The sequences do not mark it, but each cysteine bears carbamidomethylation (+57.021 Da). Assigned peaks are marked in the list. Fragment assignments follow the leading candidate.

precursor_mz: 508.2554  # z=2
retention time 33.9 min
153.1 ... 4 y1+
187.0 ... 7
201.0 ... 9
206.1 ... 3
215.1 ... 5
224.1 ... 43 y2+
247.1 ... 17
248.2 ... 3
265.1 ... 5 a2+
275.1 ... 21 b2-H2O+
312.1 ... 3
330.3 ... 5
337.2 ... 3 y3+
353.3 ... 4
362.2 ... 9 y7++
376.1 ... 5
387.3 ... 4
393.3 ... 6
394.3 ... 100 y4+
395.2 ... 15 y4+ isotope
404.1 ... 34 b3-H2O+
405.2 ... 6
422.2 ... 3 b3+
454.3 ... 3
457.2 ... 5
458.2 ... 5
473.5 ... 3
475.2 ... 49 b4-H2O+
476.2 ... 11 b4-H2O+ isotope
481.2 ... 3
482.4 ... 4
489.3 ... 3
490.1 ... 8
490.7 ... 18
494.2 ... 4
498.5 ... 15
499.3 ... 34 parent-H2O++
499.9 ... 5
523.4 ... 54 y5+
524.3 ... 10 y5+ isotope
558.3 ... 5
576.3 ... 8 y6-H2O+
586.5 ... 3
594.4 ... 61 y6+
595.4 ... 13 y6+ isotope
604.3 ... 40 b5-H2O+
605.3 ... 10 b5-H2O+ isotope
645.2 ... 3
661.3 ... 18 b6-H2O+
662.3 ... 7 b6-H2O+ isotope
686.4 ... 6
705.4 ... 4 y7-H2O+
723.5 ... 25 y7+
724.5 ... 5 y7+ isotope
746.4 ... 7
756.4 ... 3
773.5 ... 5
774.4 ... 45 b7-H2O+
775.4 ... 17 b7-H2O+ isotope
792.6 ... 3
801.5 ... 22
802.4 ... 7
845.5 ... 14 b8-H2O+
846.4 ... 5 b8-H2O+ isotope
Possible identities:
* EYEAEGIAK(+6): 0.99
Formula: C38[13C]6H68N10O17; Monoisotopic mass: 1014.4965 Da; Precursor error: -0.3 ppm; Explained intensity: 75%; Bonds covered: 7 of 8; Organism: Homo sapiens; Observed mass: 1014.496 Da

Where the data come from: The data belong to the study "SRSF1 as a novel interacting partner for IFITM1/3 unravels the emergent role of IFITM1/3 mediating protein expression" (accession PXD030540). organism=Homo sapiens. Conditions of this sample: strain: SiHa; material: cell lysate streptavidin pull-down eluate; time: 24 h after transfection; extract: streptavidin affinity purification; silac mix: SBP-IFITM1 pull-down vs SBP-empty vector pull-down. Digestion protease: trypsin. Instrument used: LTQ Orbitrap Elite. Fragmentation used: CID. Fragment tolerance: 0.5 m/z.